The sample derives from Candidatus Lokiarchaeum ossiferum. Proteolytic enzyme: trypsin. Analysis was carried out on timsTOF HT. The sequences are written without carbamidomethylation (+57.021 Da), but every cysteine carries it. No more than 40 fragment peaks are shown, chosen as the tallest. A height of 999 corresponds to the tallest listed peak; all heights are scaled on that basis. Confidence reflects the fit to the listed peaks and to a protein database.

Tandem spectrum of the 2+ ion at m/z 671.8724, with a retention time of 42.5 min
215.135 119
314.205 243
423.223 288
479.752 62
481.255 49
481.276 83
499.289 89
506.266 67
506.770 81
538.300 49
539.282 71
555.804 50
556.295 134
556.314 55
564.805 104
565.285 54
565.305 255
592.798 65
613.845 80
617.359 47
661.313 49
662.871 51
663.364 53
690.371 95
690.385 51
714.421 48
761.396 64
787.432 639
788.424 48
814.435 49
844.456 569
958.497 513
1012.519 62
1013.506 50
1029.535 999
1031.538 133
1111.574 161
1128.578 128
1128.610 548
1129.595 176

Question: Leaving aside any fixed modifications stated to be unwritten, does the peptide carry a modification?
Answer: No reportable modification.

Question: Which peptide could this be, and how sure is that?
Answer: TIVANGPPGIFEK
ID confidence: 0.99
Not ruled out: nothing close

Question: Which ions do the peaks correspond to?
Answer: 215.135 is b2, 314.205 is b3, 423.223 is y3, 479.752 is y9++, 481.276 is b5-H2O, 499.289 is b5, 506.266 is y10-H2O++, 506.770 is y10-H2O++ iso1, 538.300 is b6-H2O, 539.282 is b6-NH3, 555.804 is y11-H2O++, 556.295 is y11-NH3++, 556.314 is b6, 564.805 is y11++, 662.871 is p-H2O++, 663.364 is p-NH3++, 690.385 is y6, 787.432 is y7, 844.456 is y8, 958.497 is y9, 1012.519 is y10-NH3, 1029.535 is y10, 1111.574 is y11-NH3, 1128.610 is y11